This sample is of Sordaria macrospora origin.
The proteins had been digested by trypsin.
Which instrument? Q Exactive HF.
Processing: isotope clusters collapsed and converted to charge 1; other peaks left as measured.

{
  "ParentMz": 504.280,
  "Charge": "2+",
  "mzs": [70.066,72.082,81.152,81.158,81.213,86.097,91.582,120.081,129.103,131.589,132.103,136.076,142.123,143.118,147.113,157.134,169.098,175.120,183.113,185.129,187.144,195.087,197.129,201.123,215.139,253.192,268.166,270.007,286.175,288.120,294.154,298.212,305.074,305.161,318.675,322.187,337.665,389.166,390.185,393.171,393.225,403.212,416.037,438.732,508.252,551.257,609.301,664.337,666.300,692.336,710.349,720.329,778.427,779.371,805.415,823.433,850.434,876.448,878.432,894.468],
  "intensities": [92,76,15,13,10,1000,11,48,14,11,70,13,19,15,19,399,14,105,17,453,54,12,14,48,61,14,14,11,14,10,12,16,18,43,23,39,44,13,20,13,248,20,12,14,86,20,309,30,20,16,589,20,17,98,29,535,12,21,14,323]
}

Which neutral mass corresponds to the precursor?
1006.545 Da = 2 × (m/z − 1.00728).

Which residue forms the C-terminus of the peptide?
R, arginine.

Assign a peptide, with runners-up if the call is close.
IALTTDAFR
Estimated probability: 99%
Other possibilities: nothing close

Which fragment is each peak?
| m/z | ion |
|---|---|
| 175.120 | y1 +R |
| 322.187 | y2 +F |
| 393.225 | y3 +A |
| 508.252 | y4 +D |
| 609.301 | y5 +T |
| 710.349 | y6 +T |
| 823.433 | y7 +L |
| 894.468 | y8 +A |
| 185.129 | b2 +IA |
| 298.212 | b3 +L |
| 305.161 | y2-NH3 |
| 692.336 | y6-H2O |
| 805.415 | y7-H2O |
| 403.212 | y7-H2O++ |
| 438.732 | y8-H2O++ |
| 157.134 | a2 |
| 187.144 | int LT-CO |
| 197.129 | int LT-H2O |
| 215.139 | int LT |
| 268.166 | int ALT-H2O |
| 286.175 | int ALT |
| 288.120 | int TDA |
| 389.166 | int TTDA |
| 86.097 | imm L/I |
| 120.081 | imm F |

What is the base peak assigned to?
The m/z 86.097 peak is imm L/I, meaning the immonium ion of leucine or isoleucine.

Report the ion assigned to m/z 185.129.
At m/z 185.129: b2, corresponding to the first 2 residues (IA), charge 1+.

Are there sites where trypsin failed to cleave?
None.

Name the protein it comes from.
Eburicol 14-alpha-demethylase (SMACR_05737, A0A8S8ZRW9), residues 152 to 160.